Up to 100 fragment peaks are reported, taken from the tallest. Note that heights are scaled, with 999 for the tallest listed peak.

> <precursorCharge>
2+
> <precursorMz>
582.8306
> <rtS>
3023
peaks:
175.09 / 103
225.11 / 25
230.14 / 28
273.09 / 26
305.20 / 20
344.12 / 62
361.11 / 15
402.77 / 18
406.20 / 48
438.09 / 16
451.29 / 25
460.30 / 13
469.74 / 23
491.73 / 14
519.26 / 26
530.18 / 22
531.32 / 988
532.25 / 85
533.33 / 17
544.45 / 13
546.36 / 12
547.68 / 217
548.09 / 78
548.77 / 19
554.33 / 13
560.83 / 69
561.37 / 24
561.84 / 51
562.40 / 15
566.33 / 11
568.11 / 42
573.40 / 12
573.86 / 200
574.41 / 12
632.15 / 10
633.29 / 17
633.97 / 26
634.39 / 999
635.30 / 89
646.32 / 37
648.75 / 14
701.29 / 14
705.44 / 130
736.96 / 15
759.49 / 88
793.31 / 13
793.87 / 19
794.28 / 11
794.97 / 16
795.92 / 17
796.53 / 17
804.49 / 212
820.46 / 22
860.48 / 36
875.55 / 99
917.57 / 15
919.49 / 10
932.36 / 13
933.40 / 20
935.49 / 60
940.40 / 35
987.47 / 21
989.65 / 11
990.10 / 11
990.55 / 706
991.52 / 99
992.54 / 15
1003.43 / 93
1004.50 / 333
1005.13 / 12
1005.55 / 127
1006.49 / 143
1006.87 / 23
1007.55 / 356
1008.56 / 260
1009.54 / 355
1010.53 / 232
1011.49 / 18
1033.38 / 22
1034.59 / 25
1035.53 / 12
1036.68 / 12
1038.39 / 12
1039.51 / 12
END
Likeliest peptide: (tmtpro)-TLDAVADR - secure, 99%
Modified residues: a TMTpro tag on the N-terminus
Elemental formula: C43[13C]7H86N12[15N]2O17
Calculated monoisotopic mass: 1163.6471 Da
Precursor mass error: -0.4 ppm
Intensity explained: 55%
Protein match: Threonine synthase (KY5_3672c, A0A291QA70)
Taxon: Streptomyces formicae
Residues whose order the peaks leave open: none
Peak identities: 175.09 [y1] | 273.09 [y2-NH3] | 344.12 [y3-NH3] | 406.20 [b1] | 519.26 [b2] | 531.32 [y5] | 532.25 [y5 iso1] | 573.86 [precursor-H2O++] | 634.39 [b3] | 635.30 [b3 iso1] | 646.32 [y6] | 705.44 [b4] | 759.49 [y7] | 804.49 [b5] | 875.55 [b6] | 990.55 [b7] | 991.52 [b7 iso1]

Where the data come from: Derived from Streptomyces formicae. Digestion: trypsin. Fragmentation was carried out by CID, with Orbitrap Eclipse as the instrument. Fragment tolerance: 0.5 m/z.